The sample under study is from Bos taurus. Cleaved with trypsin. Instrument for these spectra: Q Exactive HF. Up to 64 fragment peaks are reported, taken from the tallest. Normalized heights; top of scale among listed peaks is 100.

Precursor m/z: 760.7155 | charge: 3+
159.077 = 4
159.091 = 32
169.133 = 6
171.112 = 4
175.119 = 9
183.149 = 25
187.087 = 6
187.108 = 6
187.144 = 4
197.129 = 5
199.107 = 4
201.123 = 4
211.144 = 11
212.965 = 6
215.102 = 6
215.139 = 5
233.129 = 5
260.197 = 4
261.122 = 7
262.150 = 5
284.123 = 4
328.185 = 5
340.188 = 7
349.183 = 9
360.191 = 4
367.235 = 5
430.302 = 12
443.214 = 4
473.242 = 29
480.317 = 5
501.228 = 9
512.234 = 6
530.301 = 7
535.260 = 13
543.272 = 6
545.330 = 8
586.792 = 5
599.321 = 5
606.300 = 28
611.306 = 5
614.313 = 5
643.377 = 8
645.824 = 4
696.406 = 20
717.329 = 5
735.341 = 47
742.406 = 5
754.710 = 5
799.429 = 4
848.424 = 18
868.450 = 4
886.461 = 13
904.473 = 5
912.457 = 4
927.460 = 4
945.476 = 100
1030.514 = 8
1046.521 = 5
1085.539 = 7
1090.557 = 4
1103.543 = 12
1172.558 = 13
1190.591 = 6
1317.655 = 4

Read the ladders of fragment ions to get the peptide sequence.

In neutral form, the 3+ precursor at m/z 760.7155 has a mass of 2279.125 Da.

y series, C-terminal residue first, counted from water plus a proton (19.018):
y1 175.119: +156.101 = R
y2 262.150: +87.031 = S
y3 349.183: +87.033 = S
y4 535.260: +186.077 = W
y5 606.300: +71.040 = A
y6 735.341: +129.041 = E
y7 848.424: +113.083 = L/I
y8 945.476: +97.052 = P
y9 1046.521: +101.045 = T
y10 1103.543: +57.022 = G
y11 1190.591: +87.048 = S
Delta (MH+ - last y): 1089.54 = a gap, left open

The b ions, taken from the N-terminus, build up from a proton (1.007):
b2 261.122: +260.115 = a gap that fits L/I + M(+15.99), or P + Y (order open)
b3 360.191: +99.069 = V
b5 530.301: +170.110 = a gap that fits A + V, or G + L/I (order open)
b6 643.377: +113.076 = L/I
b(n) 904.473: +261.096 = a gap that fits C(+71.04) + S, or F + N, or M(+15.99) + N (order open)
b(n) 1090.557: +186.084 = W

Result: (260.115 Da)V(170.110 Da)L(261.096 Da)WSGTPLEAWSSR, incomplete where a mass is shown. I and L are not distinguished.

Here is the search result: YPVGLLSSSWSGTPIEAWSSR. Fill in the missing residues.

260.115: YP, 260.116 by calculation
170.110: GL, 170.106 by calculation
261.096: SSS, 261.096 by calculation
Total: 2279.122 Da calculated, 2279.125 Da from the precursor.

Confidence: near certain
Ions assigned: 159.077 internal GT, 159.091 imm. W, 169.133 internal PV-CO, 171.112 internal GL, 175.119 y1, 183.149 internal PI-CO, 197.129 internal PV, 199.107 internal TP, 201.123 internal LS, 211.144 internal PI, 233.129 a2, 261.122 b2, 262.150 y2, 340.188 internal PIE, 349.183 y3, 360.191 b3, 367.235 internal PVGL, 473.242 y8++, 480.317 internal PVGLL, 530.301 b5, 535.260 y4, 543.272 y10-H2O++, 586.792 y11-H2O++, 606.300 y5, 643.377 b6, 717.329 y6-H2O, 735.341 y6, 754.710 p-H2O+++, 799.429 b8-H2O, 848.424 y7, 886.461 b9-H2O, 904.473 b9, 927.460 y8-H2O, 945.476 y8, 1046.521 y9, 1085.539 y10-H2O, 1090.557 b10, 1103.543 y10, 1172.558 y11-H2O, 1190.591 y11, 1317.655 b13-H2O